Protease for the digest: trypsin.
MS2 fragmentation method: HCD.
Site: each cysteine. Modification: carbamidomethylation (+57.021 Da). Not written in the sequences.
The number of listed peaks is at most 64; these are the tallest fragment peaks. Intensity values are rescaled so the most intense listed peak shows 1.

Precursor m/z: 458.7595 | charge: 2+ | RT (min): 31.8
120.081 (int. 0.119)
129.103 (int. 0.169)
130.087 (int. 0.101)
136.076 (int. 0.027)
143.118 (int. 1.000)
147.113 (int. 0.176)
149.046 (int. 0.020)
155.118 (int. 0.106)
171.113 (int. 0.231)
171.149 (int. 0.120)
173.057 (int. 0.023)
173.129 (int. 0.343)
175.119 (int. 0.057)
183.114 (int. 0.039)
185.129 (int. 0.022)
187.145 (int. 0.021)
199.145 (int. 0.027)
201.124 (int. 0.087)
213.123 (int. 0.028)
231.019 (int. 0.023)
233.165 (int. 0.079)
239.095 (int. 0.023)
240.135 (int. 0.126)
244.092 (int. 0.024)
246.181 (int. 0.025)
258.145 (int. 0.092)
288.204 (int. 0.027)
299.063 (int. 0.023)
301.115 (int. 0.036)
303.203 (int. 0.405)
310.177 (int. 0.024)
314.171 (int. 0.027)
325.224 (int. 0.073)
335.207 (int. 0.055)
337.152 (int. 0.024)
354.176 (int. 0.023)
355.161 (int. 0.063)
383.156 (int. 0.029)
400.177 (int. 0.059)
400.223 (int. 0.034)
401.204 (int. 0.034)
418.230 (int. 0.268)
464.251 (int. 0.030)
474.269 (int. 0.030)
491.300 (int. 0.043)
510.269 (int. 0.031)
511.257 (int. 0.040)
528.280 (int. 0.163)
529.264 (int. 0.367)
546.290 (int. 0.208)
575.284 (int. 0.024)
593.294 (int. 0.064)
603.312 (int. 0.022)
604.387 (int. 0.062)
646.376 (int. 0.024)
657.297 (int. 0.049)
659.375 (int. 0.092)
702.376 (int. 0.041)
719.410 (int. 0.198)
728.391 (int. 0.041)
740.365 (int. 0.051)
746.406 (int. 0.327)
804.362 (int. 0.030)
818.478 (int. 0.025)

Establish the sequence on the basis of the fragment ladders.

Precursor (2+) at m/z 458.7595: neutral mass 915.504 Da.

y ions: C-terminus first, starting mass water plus a proton (19.018):
y1 147.113: +128.095 = K
y2 246.181: +99.068 = V
y3 303.203: +57.022 = G
y4 418.230: +115.027 = perhaps D
y5 546.290: +128.060 = Q
y6 659.375: +113.085 = L/I
y7 746.406: +87.031 = S
Last y ion to MH+: 170.11 = a gap (could be A + V, or G + L/I, in either order)

We read the b series from the N-terminus, starting from a proton (1.007):
b2 171.113: +170.106 = a gap (could be A + V, or G + L/I, in either order)
b3 258.145: +87.032 = S

So far the sequence reads <170.106>SLQ<115.027>GVK, with masses in place of the unread parts. L stands for leucine or isoleucine, which have the same mass.

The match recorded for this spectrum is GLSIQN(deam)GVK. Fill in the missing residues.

Gap 170.106 -> GL (170.106)
Gap 115.027 -> N(deam) (115.027)
The peptide's calculated mass is 915.503 Da.

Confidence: almost certain
Assigned peaks: [(147.113, "y1"), (246.181, "y2"), (303.203, "y3"), (418.230, "y4"), (546.290, "y5"), (659.375, "y6"), (746.406, "y7"), (171.113, "b2"), (258.145, "b3"), (129.103, "y1-H2O"), (130.087, "y1-NH3"), (400.223, "y4-H2O"), (401.204, "y4-NH3"), (529.264, "y5-NH3"), (728.391, "y7-H2O"), (240.135, "b3-H2O"), (143.118, "a2"), (173.057, "int N(deam)G"), (173.129, "int LS-CO"), (183.114, "int LS-H2O"), (201.124, "int LS"), (244.092, "int QN(deam)"), (301.115, "int QN(deam)G")]